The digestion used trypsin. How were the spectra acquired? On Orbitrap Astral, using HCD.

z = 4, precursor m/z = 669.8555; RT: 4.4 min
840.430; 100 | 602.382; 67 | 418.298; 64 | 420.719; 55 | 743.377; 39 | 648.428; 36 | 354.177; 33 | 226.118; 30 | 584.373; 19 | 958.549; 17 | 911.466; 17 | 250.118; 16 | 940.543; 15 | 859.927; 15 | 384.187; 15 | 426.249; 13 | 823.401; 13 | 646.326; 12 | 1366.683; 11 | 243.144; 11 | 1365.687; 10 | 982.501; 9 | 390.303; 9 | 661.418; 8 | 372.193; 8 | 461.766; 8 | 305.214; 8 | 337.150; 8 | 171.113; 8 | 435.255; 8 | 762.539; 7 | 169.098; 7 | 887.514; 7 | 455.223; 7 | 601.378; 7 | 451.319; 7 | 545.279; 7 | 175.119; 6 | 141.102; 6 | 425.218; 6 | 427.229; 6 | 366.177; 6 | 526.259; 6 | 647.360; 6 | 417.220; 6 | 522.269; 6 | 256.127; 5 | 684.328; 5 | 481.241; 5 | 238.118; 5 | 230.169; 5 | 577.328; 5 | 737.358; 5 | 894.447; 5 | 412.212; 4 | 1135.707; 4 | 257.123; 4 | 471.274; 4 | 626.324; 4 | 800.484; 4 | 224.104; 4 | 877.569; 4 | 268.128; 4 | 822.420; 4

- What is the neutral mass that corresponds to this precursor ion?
  2675.393 Da, the result of (m/z minus 1.00728) times 4.

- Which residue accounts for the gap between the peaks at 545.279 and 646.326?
  The peaks are 101.047 apart, matching threonine (T) with residue mass 101.048.

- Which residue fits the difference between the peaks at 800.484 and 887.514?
  The spacing comes out at 87.030. That corresponds to serine (S), residue mass 87.032.

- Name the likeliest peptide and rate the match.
  (tmtpro)-LPSPTSAPQQPASQAAPPTQGQGR
Match confidence: 99%

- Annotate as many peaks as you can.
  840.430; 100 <y(8)> | 602.382; 67 <b(3)> | 418.298; 64 <b(1)> | 420.719; 55 <y(8)++> | 743.377; 39 <y(7)> | 648.428; 36 <?> | 354.177; 33 <int. PQQ> | 226.118; 30 <int. PQ> | 584.373; 19 <b(3)-H2O> | 958.549; 17 <b(7)> | 911.466; 17 <y(9)> | 250.118; 16 <?> | 940.543; 15 <b(7)-H2O> | 859.927; 15 <y(17)++> | 384.187; 15 <int. SAPQ> | 426.249; 13 <?> | 823.401; 13 <y(8)-NH3> | 646.326; 12 <y(6)> | 1366.683; 11 <y(14) iso1> | 243.144; 11 <?> | 1365.687; 10 <y(14)> | 982.501; 9 <y(10)> | 390.303; 9 <a(1)> | 661.418; 8 <?> | 372.193; 8 <y(7)++> | 461.766; 8 <?> | 305.214; 8 <whole tag> | 337.150; 8 <?> | 171.113; 8 <?> | 435.255; 8 <?> | 762.539; 7 <?> | 169.098; 7 <int. AP> | 887.514; 7 <b(6)> | 455.223; 7 <int. PASQA> | 601.378; 7 <?> | 451.319; 7 <?> | 545.279; 7 <y(5)> | 175.119; 6 <y(1)> | 141.102; 6 <int. AP-CO> | 425.218; 6 <?> | 427.229; 6 <?> | 366.177; 6 <?> | 526.259; 6 <int. PASQAA> | 647.360; 6 <?> | 417.220; 6 <y(4)> | 522.269; 6 <int. PQQPA> | 256.127; 5 <int. SAP> | 684.328; 5 <?> | 481.241; 5 <int. PPTQG> | 238.118; 5 <int. SAP-H2O> | 230.169; 5 <?> | 577.328; 5 <?> | 737.358; 5 <?> | 894.447; 5 <y(9)-NH3> | 412.212; 4 <?> | 1135.707; 4 <?> | 257.123; 4 <int. QQ> | 471.274; 4 <?> | 626.324; 4 <?> | 800.484; 4 <b(5)> | 224.104; 4 <?> | 877.569; 4 <?> | 268.128; 4 <?> | 822.420; 4 <y(8)-H2O>

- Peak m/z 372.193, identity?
  mz=372.193; ion=y(7)++; description=the last 7 residues (PTQGQGR), charge 2+

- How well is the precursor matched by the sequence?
  Calculation gives m/z 669.8561, hence an error of -0.9 ppm.

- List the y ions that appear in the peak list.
  y1, y4, y5, y6, y7, y8, y9, y10, y14 and y17.